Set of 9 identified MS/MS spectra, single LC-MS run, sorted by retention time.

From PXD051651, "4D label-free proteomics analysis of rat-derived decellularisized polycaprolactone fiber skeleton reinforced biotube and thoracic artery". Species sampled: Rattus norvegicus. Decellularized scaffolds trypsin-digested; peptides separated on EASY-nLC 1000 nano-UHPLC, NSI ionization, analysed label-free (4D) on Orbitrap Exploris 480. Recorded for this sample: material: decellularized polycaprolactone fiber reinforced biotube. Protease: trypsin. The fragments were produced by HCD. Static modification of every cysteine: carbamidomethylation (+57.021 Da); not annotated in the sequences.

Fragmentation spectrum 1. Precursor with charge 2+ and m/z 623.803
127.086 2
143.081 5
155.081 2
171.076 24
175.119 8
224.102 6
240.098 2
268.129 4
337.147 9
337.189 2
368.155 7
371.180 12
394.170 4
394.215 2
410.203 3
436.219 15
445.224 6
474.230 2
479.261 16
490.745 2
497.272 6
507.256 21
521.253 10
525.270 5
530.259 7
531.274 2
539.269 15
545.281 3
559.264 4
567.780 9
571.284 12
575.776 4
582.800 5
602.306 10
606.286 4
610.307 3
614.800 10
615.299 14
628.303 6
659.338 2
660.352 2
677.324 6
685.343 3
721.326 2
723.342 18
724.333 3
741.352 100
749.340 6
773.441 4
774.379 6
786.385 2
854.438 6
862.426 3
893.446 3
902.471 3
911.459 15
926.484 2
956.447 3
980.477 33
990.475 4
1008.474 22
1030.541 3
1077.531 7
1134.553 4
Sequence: QQQLM(ox)GPAMAR (90%)
Modifications: oxidation on M5
Theoretical neutral mass: 1245.5958 Da
Explained peaks: y(1) at 175.119; b(2)-NH3 at 240.098; b(3)-NH3 at 368.155; y(5) at 545.281; y(6) at 602.306; precursor-H2O++ at 614.800; precursor-H2O++ 13C at 615.299; y(7)-CH4SO at 685.343; y(7) at 749.340; y(8) at 862.426; y(9)-CH4SO at 926.484; y(9) at 990.475

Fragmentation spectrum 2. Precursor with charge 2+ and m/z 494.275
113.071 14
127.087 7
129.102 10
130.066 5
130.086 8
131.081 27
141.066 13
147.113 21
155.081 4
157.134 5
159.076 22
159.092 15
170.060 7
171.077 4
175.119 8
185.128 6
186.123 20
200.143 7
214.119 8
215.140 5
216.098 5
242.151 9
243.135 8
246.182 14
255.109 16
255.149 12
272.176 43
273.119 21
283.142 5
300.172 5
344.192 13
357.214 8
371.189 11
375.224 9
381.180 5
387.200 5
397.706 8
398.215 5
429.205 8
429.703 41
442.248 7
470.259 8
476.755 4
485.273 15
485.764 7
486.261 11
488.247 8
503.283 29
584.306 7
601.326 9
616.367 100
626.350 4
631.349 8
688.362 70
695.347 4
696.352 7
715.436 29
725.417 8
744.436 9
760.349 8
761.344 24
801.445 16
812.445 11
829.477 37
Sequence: GTNVLQEVK (99%)
Modifications: none
Theoretical neutral mass: 986.5397 Da
Explained peaks: y(1)-H2O at 129.102; y(1)-NH3 at 130.086; a(2) at 131.081; b(2)-H2O at 141.066; y(1) at 147.113; b(2) at 159.076; internal NV-CO at 186.123; internal NV at 214.119; internal TN at 216.098; internal LQ at 242.151; y(2) at 246.182; b(3)-H2O at 255.109; b(3) at 273.119; y(5)-NH3++ at 300.172; y(3)-H2O at 357.214; y(3) at 375.224; internal VLQE at 470.259; b(5) at 485.273; precursor-NH3++ at 485.764; y(4)-NH3 at 486.261; y(4) at 503.283; y(5) at 616.367; y(6) at 715.436; y(7)-NH3 at 812.445; y(7) at 829.477

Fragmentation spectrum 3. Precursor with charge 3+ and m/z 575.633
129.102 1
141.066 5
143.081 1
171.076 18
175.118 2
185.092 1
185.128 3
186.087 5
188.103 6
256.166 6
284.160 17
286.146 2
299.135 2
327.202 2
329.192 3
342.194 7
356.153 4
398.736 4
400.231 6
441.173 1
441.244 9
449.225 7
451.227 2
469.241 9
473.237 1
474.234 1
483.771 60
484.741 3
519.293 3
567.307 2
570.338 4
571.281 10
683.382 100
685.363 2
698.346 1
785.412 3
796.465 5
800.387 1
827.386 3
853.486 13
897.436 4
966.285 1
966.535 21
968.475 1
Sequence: KQSEPQEITLPSPDR (90%)
Modifications: none
Theoretical neutral mass: 1723.8741 Da
Explained peaks: y(1) at 175.118; y(5)++ at 286.146; y(8)-NH3++ at 441.244; b(4) at 473.237; y(4) at 474.234; y(5) at 571.281; b(6) at 698.346; y(7) at 785.412; b(7) at 827.386

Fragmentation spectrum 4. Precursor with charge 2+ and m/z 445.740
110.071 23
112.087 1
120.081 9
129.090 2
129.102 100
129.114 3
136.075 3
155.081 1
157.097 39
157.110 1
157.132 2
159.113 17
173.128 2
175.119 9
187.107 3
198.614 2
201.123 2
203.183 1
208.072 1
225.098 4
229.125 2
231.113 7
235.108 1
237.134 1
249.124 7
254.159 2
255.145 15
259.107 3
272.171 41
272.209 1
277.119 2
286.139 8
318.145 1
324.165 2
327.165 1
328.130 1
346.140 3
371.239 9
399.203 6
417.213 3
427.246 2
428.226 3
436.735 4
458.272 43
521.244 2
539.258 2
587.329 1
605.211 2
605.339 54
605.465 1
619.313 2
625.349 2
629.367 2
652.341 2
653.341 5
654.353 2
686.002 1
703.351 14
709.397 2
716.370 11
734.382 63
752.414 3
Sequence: GVEFSVPR (99%)
Modifications: none
Theoretical neutral mass: 889.4658 Da
Explained peaks: imm R-NH3 at 112.087; imm F at 120.081; a(2) at 129.102; imm R at 129.114; b(2) at 157.097; y(1)-H2O at 157.110; internal SV-CO at 159.113; y(1) at 175.119; internal SV at 187.107; internal FS at 235.108; internal EF-CO at 249.124; y(2)-H2O at 254.159; y(2)-NH3 at 255.145; internal EF-H2O at 259.107; y(2) at 272.171; internal EF at 277.119; b(3) at 286.139; y(3) at 371.239; precursor-H2O++ at 436.735; y(4) at 458.272; y(5)-H2O at 587.329; y(5) at 605.339; b(6) at 619.313; y(6) at 734.382

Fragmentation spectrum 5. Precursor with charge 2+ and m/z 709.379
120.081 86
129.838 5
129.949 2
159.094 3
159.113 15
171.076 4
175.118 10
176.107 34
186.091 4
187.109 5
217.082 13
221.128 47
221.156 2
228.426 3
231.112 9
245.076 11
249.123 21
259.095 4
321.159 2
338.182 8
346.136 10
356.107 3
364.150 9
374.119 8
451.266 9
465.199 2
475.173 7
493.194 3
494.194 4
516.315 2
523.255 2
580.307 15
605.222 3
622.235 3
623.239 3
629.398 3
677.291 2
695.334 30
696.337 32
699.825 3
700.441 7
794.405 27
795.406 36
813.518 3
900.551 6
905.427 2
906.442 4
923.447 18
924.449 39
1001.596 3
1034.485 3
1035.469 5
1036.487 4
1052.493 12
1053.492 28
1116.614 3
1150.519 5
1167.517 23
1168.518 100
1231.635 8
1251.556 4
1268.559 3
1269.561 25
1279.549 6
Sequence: SVDDTSLAIQQIK (90%)
Modifications: none
Theoretical neutral mass: 1416.7460 Da
Explained peaks: a(2) at 159.113; b(2) at 187.109; y(4) at 516.315; y(5) at 629.398; y(6) at 700.441; y(7) at 813.518; y(8) at 900.551; y(9) at 1001.596; y(10) at 1116.614

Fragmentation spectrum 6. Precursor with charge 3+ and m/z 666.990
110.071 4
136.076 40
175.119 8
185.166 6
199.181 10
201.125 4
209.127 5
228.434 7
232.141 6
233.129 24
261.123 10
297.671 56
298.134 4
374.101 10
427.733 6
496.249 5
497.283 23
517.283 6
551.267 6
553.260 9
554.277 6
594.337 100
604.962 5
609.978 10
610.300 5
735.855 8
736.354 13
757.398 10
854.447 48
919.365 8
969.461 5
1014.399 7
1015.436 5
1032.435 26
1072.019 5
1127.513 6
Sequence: ILDETEDTDLPYPPPQR (90%)
Modifications: none
Theoretical neutral mass: 1997.9582 Da
Explained peaks: imm Y at 136.076; y(1) at 175.119; a(2) at 199.181; internal PY-CO at 233.129; internal PY at 261.123; y(5)++ at 297.671; y(7)++ at 427.733; y(4) at 497.283; y(14)+++ at 553.260; b(5)-H2O at 554.277; y(5) at 594.337; y(6) at 757.398; y(7) at 854.447; b(9) at 1032.435; b(10)-H2O at 1127.513

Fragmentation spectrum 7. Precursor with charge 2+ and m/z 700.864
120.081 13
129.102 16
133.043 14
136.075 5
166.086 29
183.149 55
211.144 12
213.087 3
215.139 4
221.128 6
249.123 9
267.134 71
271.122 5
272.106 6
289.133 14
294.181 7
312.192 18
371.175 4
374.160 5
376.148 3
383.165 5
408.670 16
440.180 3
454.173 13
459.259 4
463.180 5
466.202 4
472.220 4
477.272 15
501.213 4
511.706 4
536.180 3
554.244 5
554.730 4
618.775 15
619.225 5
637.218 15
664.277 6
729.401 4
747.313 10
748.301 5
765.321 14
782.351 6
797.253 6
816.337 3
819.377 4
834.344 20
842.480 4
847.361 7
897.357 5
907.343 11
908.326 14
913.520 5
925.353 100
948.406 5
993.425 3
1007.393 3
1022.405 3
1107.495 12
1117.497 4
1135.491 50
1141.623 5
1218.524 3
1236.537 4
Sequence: MQDLALSEGALPR (90%)
Modifications: none
Theoretical neutral mass: 1399.7129 Da
Explained peaks: y(7) at 729.401; y(8) at 842.480; y(9) at 913.520; y(11) at 1141.623

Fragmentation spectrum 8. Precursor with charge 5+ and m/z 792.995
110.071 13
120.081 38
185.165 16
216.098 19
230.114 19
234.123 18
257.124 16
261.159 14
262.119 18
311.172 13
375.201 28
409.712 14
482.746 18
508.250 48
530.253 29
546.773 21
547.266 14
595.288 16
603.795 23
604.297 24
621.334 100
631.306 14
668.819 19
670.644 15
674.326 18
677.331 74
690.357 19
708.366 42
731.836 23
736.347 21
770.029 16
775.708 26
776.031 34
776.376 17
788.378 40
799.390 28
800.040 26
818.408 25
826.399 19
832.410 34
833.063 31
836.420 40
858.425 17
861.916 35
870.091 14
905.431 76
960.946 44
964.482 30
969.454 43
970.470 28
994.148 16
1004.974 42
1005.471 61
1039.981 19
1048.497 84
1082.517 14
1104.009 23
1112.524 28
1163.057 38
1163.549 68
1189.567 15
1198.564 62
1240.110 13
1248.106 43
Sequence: HQELLSQQQNFIVATQSAQSFLDQHSHNLTPEER (90%)
Modifications: none
Theoretical neutral mass: 3959.9151 Da
Explained peaks: imm H at 110.071; imm F at 120.081; internal SQ at 216.098; internal TQ at 230.114; internal NF-CO at 234.123; internal QQ at 257.124; internal FI at 261.159; internal NF at 262.119; b(5)++ at 311.172; internal NFI at 375.201; b(7)-H2O++ at 409.712; b(8)++ at 482.746; b(4) at 508.250; y(4) at 530.253; b(9)++ at 546.773; b(10)-NH3++ at 595.288; b(10)++ at 603.795; b(5)-NH3 at 604.297; b(5) at 621.334; y(5) at 631.306; b(11)-NH3++ at 668.819; y(11)++ at 674.326; b(11)++ at 677.331; b(6)-H2O at 690.357; b(6) at 708.366; y(12)++ at 731.836; y(20)+++ at 775.708; y(13)++ at 788.378; y(21)+++ at 799.390; b(7)-H2O at 818.408; y(22)+++ at 832.410; b(7) at 836.420; y(7) at 858.425; y(14)++ at 861.916; y(23)+++ at 870.091; y(15)++ at 905.431; y(16)-NH3++ at 960.946; b(8) at 964.482; y(16)++ at 969.454; y(17)++ at 1004.974; y(17)++ 13C at 1005.471; y(18)-NH3++ at 1039.981; y(18)++ at 1048.497; y(9) at 1082.517; y(19)-NH3++ at 1104.009; y(19)++ at 1112.524; y(20)++ at 1163.057; y(20)++ 13C at 1163.549; b(10)-NH3 at 1189.567; y(21)++ at 1198.564; y(22)++ at 1248.106

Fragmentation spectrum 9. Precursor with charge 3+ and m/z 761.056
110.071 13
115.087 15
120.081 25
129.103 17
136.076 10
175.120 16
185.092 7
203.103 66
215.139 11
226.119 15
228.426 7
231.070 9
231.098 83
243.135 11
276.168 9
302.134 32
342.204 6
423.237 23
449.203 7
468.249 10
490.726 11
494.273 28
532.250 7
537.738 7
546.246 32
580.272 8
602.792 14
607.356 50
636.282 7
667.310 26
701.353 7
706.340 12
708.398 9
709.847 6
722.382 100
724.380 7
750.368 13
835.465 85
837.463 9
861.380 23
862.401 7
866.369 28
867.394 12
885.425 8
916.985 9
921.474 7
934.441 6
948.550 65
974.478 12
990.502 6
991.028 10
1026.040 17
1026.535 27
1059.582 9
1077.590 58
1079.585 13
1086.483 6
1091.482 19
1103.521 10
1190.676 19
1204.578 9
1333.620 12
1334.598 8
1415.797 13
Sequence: TEAFKECPQLELLDLAFTR (99%)
Modifications: only the fixed ones
Theoretical neutral mass: 2280.1460 Da
Explained peaks: imm F at 120.081; y(1) at 175.120; a(2) at 203.103; internal LE-CO at 215.139; internal PQ at 226.119; b(2) at 231.098; internal LE at 243.135; y(2) at 276.168; b(3) at 302.134; internal LLD at 342.204; y(3) at 423.237; b(4) at 449.203; internal PQLE at 468.249; y(4) at 494.273; b(9)-NH3++ at 537.738; b(9)++ at 546.246; b(10)++ at 602.792; y(5) at 607.356; b(11)++ at 667.310; b(6) at 706.340; y(12)++ at 708.398; y(6) at 722.382; y(7) at 835.465; b(7) at 866.369; y(15)++ at 916.985; y(8) at 948.550; y(16)++ at 990.502; y(17)++ at 1026.040; y(17)++ 13C at 1026.535; y(9)-H2O at 1059.582; y(9) at 1077.590; b(9) at 1091.482; y(10) at 1190.676; b(10) at 1204.578; b(11) at 1333.620; y(12) at 1415.797